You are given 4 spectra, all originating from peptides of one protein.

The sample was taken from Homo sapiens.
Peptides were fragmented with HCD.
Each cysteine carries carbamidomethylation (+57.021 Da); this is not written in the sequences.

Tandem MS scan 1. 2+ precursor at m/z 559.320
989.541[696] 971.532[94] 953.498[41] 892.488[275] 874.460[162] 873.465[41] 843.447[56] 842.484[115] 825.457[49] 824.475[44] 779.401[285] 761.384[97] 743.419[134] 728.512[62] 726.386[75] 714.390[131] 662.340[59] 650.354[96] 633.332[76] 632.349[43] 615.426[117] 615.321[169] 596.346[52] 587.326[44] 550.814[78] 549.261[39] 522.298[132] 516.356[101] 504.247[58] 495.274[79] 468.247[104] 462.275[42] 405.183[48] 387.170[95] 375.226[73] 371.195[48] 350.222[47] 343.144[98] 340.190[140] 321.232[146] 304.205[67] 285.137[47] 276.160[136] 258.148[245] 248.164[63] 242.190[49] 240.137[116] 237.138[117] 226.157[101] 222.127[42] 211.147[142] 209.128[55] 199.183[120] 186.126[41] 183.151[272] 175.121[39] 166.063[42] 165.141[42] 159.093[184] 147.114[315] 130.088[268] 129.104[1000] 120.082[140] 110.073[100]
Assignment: KPLEQFVEK
Match confidence: 99%
Other possibilities: none close
Matched peaks: 147.114 -> y1; 276.160 -> y2; 375.226 -> y3; 522.298 -> y4; 650.354 -> y5; 779.401 -> y6; 892.488 -> y7; 989.541 -> y8; 495.274 -> y8++; 226.157 -> b2; 596.346 -> b5; 743.419 -> b6; 842.484 -> b7; 971.532 -> b8; 129.104 -> y1-H2O; 130.088 -> y1-NH3; 258.148 -> y2-H2O; 632.349 -> y5-H2O; 633.332 -> y5-NH3; 761.384 -> y6-H2O; 209.128 -> b2-NH3; 321.232 -> b3-H2O; 726.386 -> b6-NH3; 824.475 -> b7-H2O; 825.457 -> b7-NH3; 550.814 -> p-NH3++; 183.151 -> internal PL-CO; 211.147 -> internal PL; 340.190 -> internal PLE; 371.195 -> internal LEQ; 387.170 -> internal EQF-H2O; 405.183 -> internal EQF; 468.247 -> internal PLEQ; 504.247 -> internal EQFV; 615.321 -> internal PLEQF; 714.390 -> internal PLEQFV; 120.082 -> F immonium

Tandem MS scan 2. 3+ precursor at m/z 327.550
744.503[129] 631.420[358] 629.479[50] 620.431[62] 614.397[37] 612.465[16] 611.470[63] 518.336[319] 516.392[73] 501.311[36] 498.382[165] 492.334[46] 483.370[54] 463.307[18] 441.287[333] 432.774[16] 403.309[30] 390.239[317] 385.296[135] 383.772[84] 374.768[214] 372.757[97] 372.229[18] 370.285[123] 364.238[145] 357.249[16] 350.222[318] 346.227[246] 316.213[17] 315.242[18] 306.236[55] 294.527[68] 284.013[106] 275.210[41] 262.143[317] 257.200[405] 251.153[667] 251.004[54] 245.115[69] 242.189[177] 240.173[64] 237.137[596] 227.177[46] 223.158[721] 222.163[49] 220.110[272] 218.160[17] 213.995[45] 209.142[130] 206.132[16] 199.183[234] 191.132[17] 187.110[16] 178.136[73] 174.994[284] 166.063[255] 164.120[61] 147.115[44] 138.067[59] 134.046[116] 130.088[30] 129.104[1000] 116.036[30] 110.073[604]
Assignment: VHIIKKKD
Match confidence: 99%
Other possibilities: none close
Matched peaks: 134.046 -> y1; 262.143 -> y2; 390.239 -> y3; 518.336 -> y4; 631.420 -> y5; 316.213 -> y5++; 744.503 -> y6; 372.757 -> y6++; 441.287 -> y7++; 294.527 -> y7+++; 237.137 -> b2; 350.222 -> b3; 463.307 -> b4; 116.036 -> y1-H2O; 245.115 -> y2-NH3; 372.229 -> y3-H2O; 187.110 -> y3-NH3++; 501.311 -> y4-NH3; 614.397 -> y5-NH3; 432.774 -> y7-NH3++; 209.142 -> a2; 199.183 -> internal II-CO; 223.158 -> internal HI-CO; 227.177 -> internal II; 242.189 -> internal IK; 251.153 -> internal HI; 257.200 -> internal KK; 364.238 -> internal HII; 370.285 -> internal IKK; 385.296 -> internal KKK; 483.370 -> internal IIKK; 492.334 -> internal HIIK; 498.382 -> internal IKKK; 110.073 -> H immonium

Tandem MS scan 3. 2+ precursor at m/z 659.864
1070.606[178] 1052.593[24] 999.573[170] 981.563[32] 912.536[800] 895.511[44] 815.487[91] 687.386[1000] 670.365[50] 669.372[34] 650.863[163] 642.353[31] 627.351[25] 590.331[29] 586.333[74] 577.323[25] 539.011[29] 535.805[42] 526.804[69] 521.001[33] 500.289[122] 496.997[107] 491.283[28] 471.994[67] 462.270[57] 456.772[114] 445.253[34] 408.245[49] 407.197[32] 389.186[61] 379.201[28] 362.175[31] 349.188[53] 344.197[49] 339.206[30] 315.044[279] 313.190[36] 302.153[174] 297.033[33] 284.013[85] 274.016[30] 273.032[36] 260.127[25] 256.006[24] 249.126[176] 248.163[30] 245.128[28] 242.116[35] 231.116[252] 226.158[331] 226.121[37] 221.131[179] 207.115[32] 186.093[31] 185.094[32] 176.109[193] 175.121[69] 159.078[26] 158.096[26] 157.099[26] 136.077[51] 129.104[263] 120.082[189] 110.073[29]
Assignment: FTASPKPQLSSR
Match confidence: 99%
Other possibilities: none close
Matched peaks: 175.121 -> y1; 349.188 -> y3; 462.270 -> y4; 590.331 -> y5; 687.386 -> y6; 344.197 -> y6++; 815.487 -> y7; 408.245 -> y7++; 912.536 -> y8; 456.772 -> y8++; 999.573 -> y9; 500.289 -> y9++; 1070.606 -> y10; 535.805 -> y10++; 586.333 -> y11++; 249.126 -> b2; 407.197 -> b4; 158.096 -> y1-NH3; 245.128 -> y2-NH3; 669.372 -> y6-H2O; 670.365 -> y6-NH3; 895.511 -> y8-NH3; 981.563 -> y9-H2O; 491.283 -> y9-H2O++; 1052.593 -> y10-H2O; 526.804 -> y10-H2O++; 577.323 -> y11-H2O++; 231.116 -> b2-H2O; 302.153 -> b3-H2O; 389.186 -> b4-H2O; 221.131 -> a2; 379.201 -> a4; 650.863 -> p-H2O++; 157.099 -> internal SP-CO; 159.078 -> internal AS; 185.094 -> internal SP; 226.121 -> internal PQ; 226.158 -> internal PK; 242.116 -> internal TAS-H2O; 260.127 -> internal TAS; 313.190 -> internal SPK; 339.206 -> internal PQL; 120.082 -> F immonium

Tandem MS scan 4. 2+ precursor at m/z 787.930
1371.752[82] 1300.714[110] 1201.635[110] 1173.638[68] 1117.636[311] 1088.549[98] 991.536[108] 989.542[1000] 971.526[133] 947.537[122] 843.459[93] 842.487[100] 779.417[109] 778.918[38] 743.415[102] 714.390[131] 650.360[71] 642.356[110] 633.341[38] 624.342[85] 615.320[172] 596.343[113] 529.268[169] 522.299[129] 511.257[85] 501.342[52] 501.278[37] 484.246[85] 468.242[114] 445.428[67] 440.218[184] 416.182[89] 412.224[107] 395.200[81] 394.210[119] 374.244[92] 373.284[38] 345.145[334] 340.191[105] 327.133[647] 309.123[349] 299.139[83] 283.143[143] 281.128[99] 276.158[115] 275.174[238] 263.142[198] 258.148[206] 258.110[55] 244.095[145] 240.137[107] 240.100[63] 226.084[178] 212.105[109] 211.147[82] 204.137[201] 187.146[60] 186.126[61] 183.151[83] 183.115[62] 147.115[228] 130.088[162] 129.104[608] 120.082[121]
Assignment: ENTIKPLEQFVEK
Match confidence: 99%
Other possibilities: none close
Matched peaks: 147.115 -> y1; 276.158 -> y2; 522.299 -> y4; 650.360 -> y5; 989.542 -> y8; 1117.636 -> y9; 244.095 -> b2; 345.145 -> b3; 129.104 -> y1-H2O; 130.088 -> y1-NH3; 258.148 -> y2-H2O; 971.526 -> y8-H2O; 226.084 -> b2-H2O; 327.133 -> b3-H2O; 440.218 -> b4-H2O; 779.417 -> p-NH3++; 183.151 -> internal PL-CO; 211.147 -> internal PL; 240.100 -> internal EQ-H2O; 258.110 -> internal EQ; 340.191 -> internal PLE; 615.320 -> internal PLEQF; 714.390 -> internal PLEQFV; 120.082 -> F immonium

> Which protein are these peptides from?
T-box transcription factor TBX20 (TBX20, Q9UMR3).

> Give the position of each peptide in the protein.
FTASPKPQLSSR (3-14), ENTIKPLEQFVEK (36-48), KPLEQFVEK (40-48), VHIIKKKD (231-238).

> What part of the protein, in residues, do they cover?
Out of 447 residues, 33; that is 7%.